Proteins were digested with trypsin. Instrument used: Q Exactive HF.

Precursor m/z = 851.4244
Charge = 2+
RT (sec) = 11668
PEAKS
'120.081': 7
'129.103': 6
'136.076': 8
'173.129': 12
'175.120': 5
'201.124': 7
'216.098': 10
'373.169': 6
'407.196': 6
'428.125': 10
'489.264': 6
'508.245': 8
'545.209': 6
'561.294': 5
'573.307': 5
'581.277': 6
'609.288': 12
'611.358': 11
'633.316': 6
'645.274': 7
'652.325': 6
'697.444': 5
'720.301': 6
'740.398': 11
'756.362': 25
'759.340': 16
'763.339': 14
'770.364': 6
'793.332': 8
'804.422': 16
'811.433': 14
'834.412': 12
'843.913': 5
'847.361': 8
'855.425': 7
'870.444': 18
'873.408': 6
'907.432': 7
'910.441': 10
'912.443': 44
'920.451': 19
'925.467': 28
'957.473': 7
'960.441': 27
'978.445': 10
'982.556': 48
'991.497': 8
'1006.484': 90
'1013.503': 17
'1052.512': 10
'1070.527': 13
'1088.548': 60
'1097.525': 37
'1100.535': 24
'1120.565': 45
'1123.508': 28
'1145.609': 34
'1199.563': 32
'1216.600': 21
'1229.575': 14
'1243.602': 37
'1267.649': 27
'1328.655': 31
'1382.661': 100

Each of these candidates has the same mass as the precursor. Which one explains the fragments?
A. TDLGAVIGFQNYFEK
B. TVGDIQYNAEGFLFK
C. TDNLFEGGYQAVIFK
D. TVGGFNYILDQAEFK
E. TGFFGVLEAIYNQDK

Best fit: B
Matched fragment ions of the b and y series: 0 for A, 8 for B, 0 for C, 1 for D and 0 for E.

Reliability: confident, 99%
Peak identities:
120.081 → imm. F
129.103 → y(1)-H2O
136.076 → imm. Y
173.129 → a(2)
201.124 → b(2)
373.169 → b(4)
611.358 → y(5)
740.398 → y(6)
811.433 → y(7)
873.408 → b(8)-H2O
925.467 → y(8)
1070.527 → y(9)-H2O
1088.548 → y(9)
1199.563 → y(10)-NH3
1216.600 → y(10)